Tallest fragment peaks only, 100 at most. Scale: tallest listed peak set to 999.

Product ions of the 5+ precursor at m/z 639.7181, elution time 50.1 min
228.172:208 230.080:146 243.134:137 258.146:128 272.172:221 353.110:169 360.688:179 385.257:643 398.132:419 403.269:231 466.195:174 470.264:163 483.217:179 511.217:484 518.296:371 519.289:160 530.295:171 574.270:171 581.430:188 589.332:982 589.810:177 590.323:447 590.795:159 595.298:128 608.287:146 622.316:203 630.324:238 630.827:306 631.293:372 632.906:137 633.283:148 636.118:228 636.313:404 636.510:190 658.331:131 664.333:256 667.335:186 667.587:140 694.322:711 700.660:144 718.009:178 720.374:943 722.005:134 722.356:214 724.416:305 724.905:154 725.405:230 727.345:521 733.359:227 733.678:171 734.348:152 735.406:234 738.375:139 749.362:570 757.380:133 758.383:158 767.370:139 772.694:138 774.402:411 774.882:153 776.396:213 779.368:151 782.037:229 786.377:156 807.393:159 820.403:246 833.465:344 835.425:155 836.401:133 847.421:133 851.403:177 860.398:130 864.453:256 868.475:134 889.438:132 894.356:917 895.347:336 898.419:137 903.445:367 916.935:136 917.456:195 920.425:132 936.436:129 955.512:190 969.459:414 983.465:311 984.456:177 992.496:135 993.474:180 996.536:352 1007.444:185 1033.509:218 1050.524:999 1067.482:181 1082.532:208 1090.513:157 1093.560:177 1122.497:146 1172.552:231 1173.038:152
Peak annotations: y3 = 403.27, y4 = 518.30, y5 = 589.33, y6 = 720.37, y6++ = 360.69, y7 = 833.47, y8 = 996.54, y13++ = 774.40, y21+++ = 851.40, b8 = 836.40, b19+++ = 733.36, y2-NH3 = 258.15, y3-H2O = 385.26, y14-NH3++ = 847.42, b4-H2O = 398.13, b5-H2O = 511.22, b10-H2O++ = 530.30, b11-NH3++ = 595.30, b17-NH3++ = 984.46, b19-H2O++ = 1090.51, b20-NH3++ = 1172.55, p-NH3^5 = 636.12
Best hit: EDGNILGHKLEYNYNSHNVYIMADKQK via the M+1 peak
Est. probability: 0.70
Not ruled out: EDGNILGHKLEYNYN(deam)SHNVYIMADKQK (0.10); EDGNILGHKLEYNYNSHN(deam)VYIMADKQK (0.05)
Source protein: Green fluorescent protein (GFP, P42212)
Location: 132-158
Species: Aequorea victoria

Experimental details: This one is from Homo sapiens. Sample conditions: strain: HEK293T; material: cells; genotype: overexpression of Flag-tagged human RIPK1; treatment: anti-Flag pull-down of Flag-RIPK1; extract: anti-Flag immunoprecipitate, in-gel tryptic digest. Digestion was done with trypsin. The measurements used Orbitrap Fusion as the mass spectrometer and HCD for fragmentation.